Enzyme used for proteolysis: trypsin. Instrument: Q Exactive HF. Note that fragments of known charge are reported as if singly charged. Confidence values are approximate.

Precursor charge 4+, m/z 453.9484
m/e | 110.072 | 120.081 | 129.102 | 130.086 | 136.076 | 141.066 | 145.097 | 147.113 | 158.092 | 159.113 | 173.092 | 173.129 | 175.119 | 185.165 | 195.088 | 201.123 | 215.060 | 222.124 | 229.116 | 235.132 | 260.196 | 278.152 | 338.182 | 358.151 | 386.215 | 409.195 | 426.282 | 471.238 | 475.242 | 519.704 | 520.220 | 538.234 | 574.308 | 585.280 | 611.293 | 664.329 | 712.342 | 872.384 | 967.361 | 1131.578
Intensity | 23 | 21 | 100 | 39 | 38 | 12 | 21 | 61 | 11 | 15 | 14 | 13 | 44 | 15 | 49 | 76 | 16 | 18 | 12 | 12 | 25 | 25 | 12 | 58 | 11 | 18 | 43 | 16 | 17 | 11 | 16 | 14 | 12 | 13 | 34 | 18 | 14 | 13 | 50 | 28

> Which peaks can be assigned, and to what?
y1 +K 147.113
y2 +M 278.152
y3 +M 409.195
y4 +E 538.234
b2 +GH 195.088
b3 +Y 358.151
b4 +L 471.238
b5 +N 585.280
y1-H2O 129.102
y1-NH3 130.086
y4-H2O 520.220
y8-H2O 967.361
y9-H2O^2 519.704
internal AT-CO 145.097
internal AT 173.092
Imm-H 110.072
Imm-Y 136.076

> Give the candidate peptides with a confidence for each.
GHYLNATAGTC[Carbamidomethyl]EEMMK (confidence 99%)